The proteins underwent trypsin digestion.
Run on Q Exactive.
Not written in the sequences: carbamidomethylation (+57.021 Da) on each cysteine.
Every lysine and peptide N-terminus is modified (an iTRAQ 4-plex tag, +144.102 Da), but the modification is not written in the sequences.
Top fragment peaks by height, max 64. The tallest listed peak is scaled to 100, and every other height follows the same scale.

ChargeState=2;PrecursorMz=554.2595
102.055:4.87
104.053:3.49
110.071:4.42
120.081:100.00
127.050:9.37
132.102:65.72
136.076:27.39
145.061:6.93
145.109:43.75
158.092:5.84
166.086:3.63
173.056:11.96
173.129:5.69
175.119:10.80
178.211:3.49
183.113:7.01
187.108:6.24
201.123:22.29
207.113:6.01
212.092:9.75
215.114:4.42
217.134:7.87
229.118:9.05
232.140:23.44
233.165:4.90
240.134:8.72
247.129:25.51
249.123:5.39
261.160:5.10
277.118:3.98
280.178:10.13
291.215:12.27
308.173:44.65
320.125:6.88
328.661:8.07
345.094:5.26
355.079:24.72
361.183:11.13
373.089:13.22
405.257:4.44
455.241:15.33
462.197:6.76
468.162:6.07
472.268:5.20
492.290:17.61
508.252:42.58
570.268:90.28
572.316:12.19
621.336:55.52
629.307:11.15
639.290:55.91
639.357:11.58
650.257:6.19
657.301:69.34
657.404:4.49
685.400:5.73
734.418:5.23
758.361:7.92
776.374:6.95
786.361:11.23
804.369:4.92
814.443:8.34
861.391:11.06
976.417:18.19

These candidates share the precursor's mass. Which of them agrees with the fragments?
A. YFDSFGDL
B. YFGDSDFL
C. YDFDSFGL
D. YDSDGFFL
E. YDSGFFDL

A.

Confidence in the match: 0.99
Assignments:
- 120.08: imm. F
- 132.10: y1
- 136.08: imm. Y
- 145.06: internal GD-CO
- 145.11: whole tag
- 173.06: internal GD
- 229.12: y2-H2O
- 247.13: y2
- 280.18: a1
- 308.17: b1
- 320.13: internal FGD
- 455.24: b2
- 570.27: b3
- 629.31: a4
- 639.29: b4-H2O
- 657.30: b4
- 776.37: a5
- 786.36: b5-H2O
- 804.37: b5
- 861.39: b6
- 976.42: b7